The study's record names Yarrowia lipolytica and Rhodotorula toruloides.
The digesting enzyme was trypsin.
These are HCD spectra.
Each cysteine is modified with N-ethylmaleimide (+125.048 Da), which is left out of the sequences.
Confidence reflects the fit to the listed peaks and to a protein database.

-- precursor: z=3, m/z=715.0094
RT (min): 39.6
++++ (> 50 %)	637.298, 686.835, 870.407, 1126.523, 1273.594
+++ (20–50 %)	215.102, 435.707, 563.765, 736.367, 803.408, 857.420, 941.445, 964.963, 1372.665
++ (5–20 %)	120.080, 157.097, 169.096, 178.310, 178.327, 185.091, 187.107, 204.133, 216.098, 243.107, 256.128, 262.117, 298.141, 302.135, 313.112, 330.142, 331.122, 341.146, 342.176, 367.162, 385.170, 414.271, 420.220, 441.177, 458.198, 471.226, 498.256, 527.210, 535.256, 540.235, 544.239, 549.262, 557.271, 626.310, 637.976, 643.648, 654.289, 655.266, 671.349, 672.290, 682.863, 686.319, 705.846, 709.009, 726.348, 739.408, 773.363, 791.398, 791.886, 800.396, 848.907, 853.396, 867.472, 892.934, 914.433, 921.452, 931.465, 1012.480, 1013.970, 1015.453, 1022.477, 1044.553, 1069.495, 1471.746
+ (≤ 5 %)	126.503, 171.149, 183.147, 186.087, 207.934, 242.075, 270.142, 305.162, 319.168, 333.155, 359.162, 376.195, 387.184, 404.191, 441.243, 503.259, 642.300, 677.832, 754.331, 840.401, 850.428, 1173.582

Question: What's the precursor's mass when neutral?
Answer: 2142.006 Da, found by subtracting 1.00728 from the m/z and multiplying the difference by 3.

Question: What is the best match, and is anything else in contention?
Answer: VDSGANQVVFGGAAPSHETGSR [99%]

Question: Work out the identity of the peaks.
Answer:
| m/z | ion |
|---|---|
| 120.080 | immonium F |
| 157.097 | int(PS-CO) |
| 169.096 | int(AP) |
| 185.091 | int(PS) |
| 186.087 | int(AN) |
| 187.107 | a2 |
| 215.102 | b2 |
| 216.098 | int(SGA) |
| 243.107 | int(NQ) |
| 256.128 | int(APS) |
| 262.117 | int(FGG) |
| 302.135 | b3 |
| 319.168 | y3 |
| 330.142 | int(SGAN) |
| 331.122 | int(DSGA) |
| 333.155 | int(FGGA) |
| 341.146 | b4-H2O |
| 342.176 | int(NQV) |
| 387.184 | y7 2+ |
| 420.220 | y4 |
| 435.707 | y8 2+ |
| 441.243 | int(NQVV) |
| 471.226 | y9 2+ |
| 527.210 | b6-NH3 |
| 535.256 | y11 2+ |
| 544.239 | b6 |
| 549.262 | y5 |
| 563.765 | y12 2+ |
| 637.298 | y13 2+ |
| 643.648 | y20 3+ |
| 654.289 | b7-H2O |
| 655.266 | b7-NH3 |
| 672.290 | b7 |
| 677.832 | y14-H2O 2+ |
| 686.319 | y6 |
| 686.835 | y14 2+ |
| 709.009 | precursor-H2O 3+ |
| 736.367 | y15 2+ |
| 754.331 | b8-NH3 |
| 773.363 | y7 |
| 791.398 | y16-H2O 2+ |
| 791.886 | y16-NH3 2+ |
| 800.396 | y16 2+ |
| 848.907 | y17-NH3 2+ |
| 853.396 | b9-NH3 |
| 857.420 | y17 2+ |
| 870.407 | y8 |
| 892.934 | y18 2+ |
| 921.452 | y19 2+ |
| 941.445 | y9 |
| 964.963 | y20 2+ |
| 1012.480 | y10 |
| 1013.970 | y21-NH3 2+ |
| 1022.477 | y21 2+ |
| 1069.495 | y11 |
| 1126.523 | y12 |
| 1372.665 | y14 |